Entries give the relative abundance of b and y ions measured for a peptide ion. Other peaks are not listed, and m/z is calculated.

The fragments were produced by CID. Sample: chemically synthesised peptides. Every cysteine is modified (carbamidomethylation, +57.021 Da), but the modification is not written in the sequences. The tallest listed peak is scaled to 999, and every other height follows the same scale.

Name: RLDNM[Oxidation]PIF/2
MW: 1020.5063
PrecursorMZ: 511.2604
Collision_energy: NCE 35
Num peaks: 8
166.086 60 y1+
323.652 10 b5++
372.179 50 b6++
376.223 100 y3+
428.721 999 b7++
499.262 10 b4+
646.298 180 b5+
856.435 180 b7+

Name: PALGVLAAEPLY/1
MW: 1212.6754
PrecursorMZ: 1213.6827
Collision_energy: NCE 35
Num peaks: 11
392.218 10 y3+
438.271 60 b5+
521.261 10 y4+
551.355 60 b6+
622.392 130 b7+
693.429 160 b8+
776.419 30 y7+
822.472 999 b9+
919.525 40 b10+
932.509 10 y9+
1032.609 220 b11+

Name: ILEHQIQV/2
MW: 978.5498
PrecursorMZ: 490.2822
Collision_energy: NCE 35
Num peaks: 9
227.175 40 b2+
246.145 90 y2+
359.229 20 y3+
367.713 40 b6++
431.743 999 b7++
621.336 40 b5+
734.420 300 b6+
753.389 60 y6+
862.478 130 b7+

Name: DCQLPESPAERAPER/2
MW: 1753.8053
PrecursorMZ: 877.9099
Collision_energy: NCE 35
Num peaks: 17
276.065 10 b2+
401.214 20 y3+
404.123 20 b3+
472.251 30 y4+
506.762 80 y9++
517.208 30 b4+
619.810 60 y11++
628.353 50 y5+
676.352 20 y12++
740.381 20 y13++
820.396 999 y14++
925.485 10 y8+
1012.517 50 y9+
1238.612 10 y11+
1283.568 20 b11+
1354.606 10 b12+
1580.701 40 b14+

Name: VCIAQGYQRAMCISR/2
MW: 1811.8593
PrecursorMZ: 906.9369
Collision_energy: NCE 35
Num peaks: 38
260.106 200 b2+
262.151 100 y2+
373.190 350 b3+
375.235 150 y3+
444.228 300 b4+
447.226 100 y7++
511.255 150 y8++
535.266 500 y4+
538.769 50 b9++
572.286 150 b5+
574.287 250 b10++
592.787 200 y9++
621.298 300 y10++
629.308 300 b6+
639.808 50 b11++
666.306 999 y5+
685.327 200 y11++
719.823 300 b12++
720.845 500 y12++
737.343 949 y6+
776.365 350 b13++
777.387 699 y13++
792.371 300 b7+
819.881 400 b14++
857.403 300 y14++
893.444 100 y7+
920.429 100 b8+
1021.503 150 y8+
1076.531 549 b9+
1147.568 150 b10+
1241.588 50 y10+
1278.608 649 b11+
1369.646 50 y11+
1438.639 250 b12+
1440.683 100 y12+
1551.723 300 b13+
1553.768 100 y13+
1638.755 749 b14+

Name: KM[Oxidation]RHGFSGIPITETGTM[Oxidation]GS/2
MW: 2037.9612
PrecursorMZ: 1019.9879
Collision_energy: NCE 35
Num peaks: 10
569.298 130 b4+
786.404 43 b14++
799.314 87 y8+
938.956 261 b17++
955.940 999 y18++
967.467 217 b18++
1009.451 304 y10+
1030.525 261 b9+
1240.662 130 b11+
1470.752 130 b13+

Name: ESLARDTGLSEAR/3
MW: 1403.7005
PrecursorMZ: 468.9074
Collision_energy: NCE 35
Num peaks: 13
217.082 17 b2+
231.619 166 y4++
246.156 166 y2+
288.161 133 y5++
316.672 67 y6++
367.196 33 y7++
375.199 216 y3+
462.231 999 y4+
502.760 150 y9++
538.278 117 y10++
575.315 117 y5+
594.820 100 y11++
632.336 200 y6+

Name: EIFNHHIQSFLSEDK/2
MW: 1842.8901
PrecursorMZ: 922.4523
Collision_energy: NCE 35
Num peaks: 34
262.140 105 y2+
390.202 53 b3+
413.203 53 y7++
477.232 53 y8++
478.214 473 y4+
504.245 158 b4+
510.257 53 b8++
591.298 210 y5+
602.304 105 y10++
627.307 158 b10++
641.304 263 b5+
670.833 263 y11++
683.849 315 b11++
727.365 421 b12++
738.367 263 y6+
778.363 368 b6+
791.886 368 b13++
801.389 683 y13++
825.399 631 y7+
849.400 789 b14++
857.931 683 y14++
891.447 946 b7+
953.457 473 y8+
1019.506 315 b8+
1066.542 789 y9+
1106.538 53 b9+
1203.600 999 y10+
1253.606 210 b10+
1340.659 315 y11+
1366.690 526 b11+
1453.722 53 b12+
1454.702 53 y12+
1582.765 210 b13+
1697.792 105 b14+

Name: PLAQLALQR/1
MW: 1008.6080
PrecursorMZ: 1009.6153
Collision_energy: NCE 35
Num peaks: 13
282.181 30 b3+
303.178 20 y2+
410.240 480 b4+
416.262 70 y3+
487.299 110 y4+
523.324 470 b5+
594.361 999 b6+
600.383 150 y5+
707.445 639 b7+
728.441 70 y6+
799.478 150 y7+
835.504 589 b8+
912.562 100 y8+

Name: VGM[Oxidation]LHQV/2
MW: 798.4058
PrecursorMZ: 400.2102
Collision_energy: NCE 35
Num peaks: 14
118.086 20 y1+
157.097 230 b2+
246.145 110 y2+
304.133 170 b3+
322.165 529 y5++
341.671 579 b6++
350.676 300 y6++
383.204 440 y3+
417.217 60 b4+
496.288 500 y4+
554.276 230 b5+
643.323 569 y5+
682.334 170 b6+
700.345 999 y6+

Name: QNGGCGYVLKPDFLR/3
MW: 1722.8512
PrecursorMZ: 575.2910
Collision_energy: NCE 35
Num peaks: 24
243.109 40 b2+
300.130 10 b3+
324.179 70 y5++
357.152 80 b4+
388.227 310 y6++
435.271 120 y3+
444.769 120 y7++
494.303 609 y8++
517.182 40 b5+
539.261 60 b10++
550.298 100 y4+
587.787 10 b11++
604.345 999 y10++
645.301 60 b12++
647.351 619 y5+
684.361 240 y11++
712.871 210 y12++
737.267 50 b7+
741.382 779 y13++
775.446 50 y6+
798.404 100 y14++
836.336 20 b8+
888.530 30 y7+
949.420 30 b9+

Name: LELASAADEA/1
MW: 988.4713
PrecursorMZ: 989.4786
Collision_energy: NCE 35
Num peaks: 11
356.218 20 b3+
427.255 30 b4+
476.199 20 y5+
514.287 40 b5+
563.231 120 y6+
585.324 120 b6+
634.268 60 y7+
656.361 140 b7+
747.352 100 y8+
771.388 300 b8+
900.431 999 b9+